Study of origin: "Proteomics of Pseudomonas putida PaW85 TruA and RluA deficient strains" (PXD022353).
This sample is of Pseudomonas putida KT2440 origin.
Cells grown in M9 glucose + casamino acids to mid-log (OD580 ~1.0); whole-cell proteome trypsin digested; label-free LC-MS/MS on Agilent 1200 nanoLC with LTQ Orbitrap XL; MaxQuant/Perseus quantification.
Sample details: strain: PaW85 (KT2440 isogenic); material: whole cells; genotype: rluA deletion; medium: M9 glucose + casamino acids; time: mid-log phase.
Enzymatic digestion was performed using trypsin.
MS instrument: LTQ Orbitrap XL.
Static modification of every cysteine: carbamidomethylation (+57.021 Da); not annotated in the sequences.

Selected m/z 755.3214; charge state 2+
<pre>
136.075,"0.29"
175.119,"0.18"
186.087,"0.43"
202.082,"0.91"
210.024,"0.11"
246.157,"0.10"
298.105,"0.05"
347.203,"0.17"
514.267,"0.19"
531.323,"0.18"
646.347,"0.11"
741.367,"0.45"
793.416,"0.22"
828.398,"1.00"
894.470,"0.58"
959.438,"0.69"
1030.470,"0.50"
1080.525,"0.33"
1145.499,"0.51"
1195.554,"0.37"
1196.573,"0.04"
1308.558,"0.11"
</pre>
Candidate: SNYDAMSGQFYAR
Reliability: confident
Lower-ranked matches: n/a
Modified residues: none | Elemental formula: C65H92N18O22S | Calculated monoisotopic mass: 1508.6354 Da | Precursor mass error: -4.8 ppm | Matched intensity: 69% | Backbone bonds with an ion: 8 of 12 | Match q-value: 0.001 | Species: Pseudomonas putida
Fragment annotation: 136.075 (imm. Y), 175.119 (y1), 186.087 (internal-GQ), 202.082 (b2), 246.157 (y2), 741.367 (y6), 828.398 (y7), 959.438 (y8), 1030.470 (y9), 1145.499 (y10), 1308.558 (y11)